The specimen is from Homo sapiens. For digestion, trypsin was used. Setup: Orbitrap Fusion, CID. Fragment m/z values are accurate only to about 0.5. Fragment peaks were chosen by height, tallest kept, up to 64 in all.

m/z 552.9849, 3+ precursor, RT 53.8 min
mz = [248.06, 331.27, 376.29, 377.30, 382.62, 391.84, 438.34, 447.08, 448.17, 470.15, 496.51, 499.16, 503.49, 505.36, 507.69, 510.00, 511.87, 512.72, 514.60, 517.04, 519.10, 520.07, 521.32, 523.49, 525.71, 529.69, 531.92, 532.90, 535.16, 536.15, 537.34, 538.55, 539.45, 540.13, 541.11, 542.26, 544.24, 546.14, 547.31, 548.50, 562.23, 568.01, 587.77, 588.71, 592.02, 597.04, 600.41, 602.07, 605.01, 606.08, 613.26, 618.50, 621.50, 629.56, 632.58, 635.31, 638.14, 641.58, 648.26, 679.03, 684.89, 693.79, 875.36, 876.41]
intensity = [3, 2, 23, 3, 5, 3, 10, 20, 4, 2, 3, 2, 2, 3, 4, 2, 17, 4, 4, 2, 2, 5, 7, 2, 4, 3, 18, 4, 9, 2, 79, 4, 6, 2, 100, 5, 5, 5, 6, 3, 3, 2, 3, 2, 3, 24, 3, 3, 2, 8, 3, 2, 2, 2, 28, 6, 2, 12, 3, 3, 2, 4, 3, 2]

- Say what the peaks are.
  [(376.29, "y1+ +K[TMT6plex]"), (447.08, "y2+ +A"), (635.31, "y4+ +ST"), (535.16, "b3+ +[TMT6plex]-AFS"), (648.26, "b4+ +I"), (875.36, "b6+ +GK[Acetyl]"), (438.34, "b6++"), (511.87, "b7++ +M[Oxidation]"), (606.08, "b9++ +ST"), (641.58, "b10++ +A"), (377.30, "y1+ 13C"), (536.15, "b3+ 13C")]

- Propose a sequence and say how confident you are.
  {"[TMT6plex]-AFSIGK[Acetyl]M[Oxidation]STAK[TMT6plex]": "high"}

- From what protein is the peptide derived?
  U2 snRNP-associated SURP motif-containing protein (U2SURP, O15042), residues 83 to 93.

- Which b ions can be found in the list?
  b3, b4, b6, b7, b9 and b10.